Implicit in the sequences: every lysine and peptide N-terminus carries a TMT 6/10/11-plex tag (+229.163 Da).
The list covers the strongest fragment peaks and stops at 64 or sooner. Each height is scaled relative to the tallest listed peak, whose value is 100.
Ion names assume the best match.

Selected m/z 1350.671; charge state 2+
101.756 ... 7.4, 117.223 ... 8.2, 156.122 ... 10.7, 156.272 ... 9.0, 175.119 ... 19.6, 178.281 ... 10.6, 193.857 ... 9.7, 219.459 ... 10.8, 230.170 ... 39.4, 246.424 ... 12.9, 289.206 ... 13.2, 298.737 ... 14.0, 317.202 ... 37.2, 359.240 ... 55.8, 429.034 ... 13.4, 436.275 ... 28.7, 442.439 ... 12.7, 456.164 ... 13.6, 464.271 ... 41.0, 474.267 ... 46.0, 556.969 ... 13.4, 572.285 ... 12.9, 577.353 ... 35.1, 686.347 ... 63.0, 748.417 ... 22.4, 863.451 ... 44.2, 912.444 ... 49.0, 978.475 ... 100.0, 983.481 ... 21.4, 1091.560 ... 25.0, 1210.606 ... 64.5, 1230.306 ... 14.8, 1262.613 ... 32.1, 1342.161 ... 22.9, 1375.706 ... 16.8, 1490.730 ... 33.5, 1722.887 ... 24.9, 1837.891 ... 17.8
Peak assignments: 175.119 y1, 359.240 y3, 474.267 y4, 686.347 y6, 912.444 y8, 983.481 y9, 1210.606 y11, 1837.891 y17, 317.202 b1, 464.271 b2, 577.353 b3, 748.417 b5, 863.451 b6, 978.475 b7, 1091.560 b8, 1262.613 b10, 1375.706 b11, 1490.730 b12, 289.206 a1, 436.275 a2, 1342.161 prec-NH3++, 230.170 intact tag
Putative peptide: SFLGNDDIGNIDVQAPEPDDLAR
ID confidence: 0.99
Modifications: only the fixed ones
Formula: C113[13C]4H183N30[15N]O42
Explained intensity: 81%
Species: Canis lupus

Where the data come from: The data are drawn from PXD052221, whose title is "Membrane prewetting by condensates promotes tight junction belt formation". Source species: Canis lupus familiaris. Recorded for this sample: strain: MDCK-II. Proteins were cut into peptides with trypsin. Spectra from Orbitrap Fusion Lumos.